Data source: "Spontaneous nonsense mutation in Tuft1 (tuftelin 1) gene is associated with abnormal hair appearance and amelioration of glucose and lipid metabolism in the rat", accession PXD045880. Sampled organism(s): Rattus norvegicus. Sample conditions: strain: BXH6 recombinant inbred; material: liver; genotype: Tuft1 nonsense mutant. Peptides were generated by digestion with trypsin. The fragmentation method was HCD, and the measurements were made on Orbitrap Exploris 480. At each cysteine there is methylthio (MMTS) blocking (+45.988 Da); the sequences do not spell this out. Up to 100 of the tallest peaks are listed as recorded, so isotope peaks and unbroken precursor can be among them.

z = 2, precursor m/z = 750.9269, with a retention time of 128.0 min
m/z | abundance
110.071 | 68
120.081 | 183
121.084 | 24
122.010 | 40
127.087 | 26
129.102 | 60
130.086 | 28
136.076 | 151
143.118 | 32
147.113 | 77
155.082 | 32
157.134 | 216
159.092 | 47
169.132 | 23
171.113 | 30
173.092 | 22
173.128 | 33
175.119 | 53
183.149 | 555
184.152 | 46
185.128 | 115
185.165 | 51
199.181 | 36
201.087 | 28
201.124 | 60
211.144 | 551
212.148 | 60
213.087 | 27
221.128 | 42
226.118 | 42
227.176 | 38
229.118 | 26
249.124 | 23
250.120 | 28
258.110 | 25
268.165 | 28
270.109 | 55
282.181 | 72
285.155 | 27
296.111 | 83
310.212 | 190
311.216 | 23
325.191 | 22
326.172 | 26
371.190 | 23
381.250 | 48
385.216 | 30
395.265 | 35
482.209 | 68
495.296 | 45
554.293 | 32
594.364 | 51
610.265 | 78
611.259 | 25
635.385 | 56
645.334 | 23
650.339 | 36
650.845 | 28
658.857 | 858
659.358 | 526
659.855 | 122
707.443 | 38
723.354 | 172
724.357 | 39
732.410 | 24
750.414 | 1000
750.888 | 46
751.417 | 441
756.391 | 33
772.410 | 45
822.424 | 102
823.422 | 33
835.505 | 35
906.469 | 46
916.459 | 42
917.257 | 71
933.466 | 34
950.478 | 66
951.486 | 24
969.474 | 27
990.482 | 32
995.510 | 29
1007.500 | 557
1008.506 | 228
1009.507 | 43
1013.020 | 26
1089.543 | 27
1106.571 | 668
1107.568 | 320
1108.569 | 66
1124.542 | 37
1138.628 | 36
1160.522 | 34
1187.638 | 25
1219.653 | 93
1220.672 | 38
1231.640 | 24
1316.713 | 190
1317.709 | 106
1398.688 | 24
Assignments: 147.11: y1 +K | 296.11: y2 +C | 482.21: y4 +SV | 610.27: y5 +Q | 723.35: y6 +L | 822.42: y7 +V | 950.48: y8 +Q | 1007.50: y9 +G | 1106.57: y10 +V | 1219.65: y11 +I | 1316.71: y12 +P | 658.86: y12²⁺ | 185.13: b2 +AI | 282.18: b3 +P | 395.27: b4 +I | 129.10: y1-H2O | 130.09: y1-NH3 | 990.48: y9-NH3 | 1089.54: y10-NH3 | 650.34: y12-NH3²⁺ | 157.13: a2 | 183.15: internal IP-CO | 211.14: internal IP | 285.16: internal VGQ | 310.21: internal PIV | 495.30: internal PIVGQ | 594.36: internal PIVGQV | 184.15: internal IP-CO 13C | 212.15: internal IP 13C | 311.22: internal PIV 13C | 650.85: y12-NH3²⁺ 13C | 659.36: y12²⁺ 13C | 659.86: y12²⁺ 13C2 | 724.36: y6 13C | 823.42: y7 13C | 951.49: y8 13C | 1008.51: y9 13C | 1009.51: y9 13C2 | 1107.57: y10 13C | 1108.57: y10 13C2 | 1317.71: y12 13C
Likeliest peptide: AIPIVGQVLQSVCK
Confidence: very likely
Mass error: +12.6 ppm
Bond coverage: 11 of 13
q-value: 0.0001
Source protein: Microsomal triglyceride transfer protein large subunit (Mttp, D4A1W8)
Position in protein: 286-299
Species: Rattus norvegicus
Neutral mass: 1499.839 Da
Stretches of unproven order: A1-I2, S11-V12